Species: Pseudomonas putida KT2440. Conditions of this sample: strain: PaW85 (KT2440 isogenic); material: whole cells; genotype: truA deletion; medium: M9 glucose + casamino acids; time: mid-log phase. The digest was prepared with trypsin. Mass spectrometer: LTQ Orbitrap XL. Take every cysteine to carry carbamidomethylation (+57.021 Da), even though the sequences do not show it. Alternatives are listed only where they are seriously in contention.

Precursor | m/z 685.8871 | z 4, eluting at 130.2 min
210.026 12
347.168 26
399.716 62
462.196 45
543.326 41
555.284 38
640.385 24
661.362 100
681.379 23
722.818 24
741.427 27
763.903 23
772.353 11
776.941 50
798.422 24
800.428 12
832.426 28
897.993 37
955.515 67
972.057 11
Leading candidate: ARELGLPVKLHAEQLSSLHGSSLAAR
How sure: 60%
Measured neutral mass: 2739.519 Da
Peak labels:
210.026 12 ?
347.168 26 ?
399.716 62 y8++
462.196 45 ?
543.326 41 ?
555.284 38 y16+++
640.385 24 b6
661.362 100 y7
681.379 23 parent-H2O++++
722.818 24 ?
741.427 27 ?
763.903 23 y15++
772.353 11 ?
776.941 50 ?
798.422 24 y8
800.428 12 ?
832.426 28 y16++
897.993 37 ?
955.515 67 ?
972.057 11 b18++